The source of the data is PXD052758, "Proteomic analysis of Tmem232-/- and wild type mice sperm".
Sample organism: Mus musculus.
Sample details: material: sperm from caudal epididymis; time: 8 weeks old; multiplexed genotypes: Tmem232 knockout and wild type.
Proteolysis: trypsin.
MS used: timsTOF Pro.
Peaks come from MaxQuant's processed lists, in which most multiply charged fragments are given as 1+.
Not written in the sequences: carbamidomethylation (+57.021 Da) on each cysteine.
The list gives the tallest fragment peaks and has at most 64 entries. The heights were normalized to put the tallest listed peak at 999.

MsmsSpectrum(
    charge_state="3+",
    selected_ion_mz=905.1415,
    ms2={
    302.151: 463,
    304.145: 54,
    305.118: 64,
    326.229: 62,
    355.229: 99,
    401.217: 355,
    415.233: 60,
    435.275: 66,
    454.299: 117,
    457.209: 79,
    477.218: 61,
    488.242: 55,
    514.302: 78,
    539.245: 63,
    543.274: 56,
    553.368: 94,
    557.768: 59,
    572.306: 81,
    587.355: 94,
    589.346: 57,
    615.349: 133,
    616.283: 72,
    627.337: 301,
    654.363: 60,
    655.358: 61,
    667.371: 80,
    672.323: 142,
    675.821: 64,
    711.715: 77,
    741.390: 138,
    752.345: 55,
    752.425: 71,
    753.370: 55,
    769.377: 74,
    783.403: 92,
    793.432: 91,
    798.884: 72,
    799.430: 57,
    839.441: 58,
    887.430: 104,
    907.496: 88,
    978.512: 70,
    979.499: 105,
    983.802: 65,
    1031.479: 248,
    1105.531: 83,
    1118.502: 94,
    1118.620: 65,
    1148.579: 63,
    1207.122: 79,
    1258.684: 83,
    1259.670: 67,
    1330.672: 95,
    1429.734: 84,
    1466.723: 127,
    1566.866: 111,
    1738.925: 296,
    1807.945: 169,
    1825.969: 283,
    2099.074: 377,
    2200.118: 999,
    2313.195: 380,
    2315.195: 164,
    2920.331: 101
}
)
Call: GLMVITGSESPIVVVLSGSMEPAFHR [0.90]
Modified residues: none
Calculated mass: 2712.3979 Da
Error: +1.8 ppm
Matched intensity: 58%
Cleavages seen: 12 of 25
Protein's organism: Mus musculus
Residues the ladder does not order: G1-M3, G7-E9, P11-V13, V15-L16, G18-S19, M20-E21, P22-R26
Matched peaks: 627.34 -> y5 | 887.43 -> y7 | 1031.48 -> y9 | 1118.50 -> y10 | 1330.67 -> y12 | 1429.73 -> y13 | 1738.93 -> y16 | 1825.97 -> y17 | 2099.07 -> y20 | 2200.12 -> y21 | 2313.20 -> y22 | 302.15 -> b3 | 401.22 -> b4 | 514.30 -> b5 | 615.35 -> b6 | 1807.95 -> y17-H2O | 1148.58 -> y22-NH3 2+ | 654.36 -> b7-H2O | 741.39 -> b8-H2O | 587.36 -> a6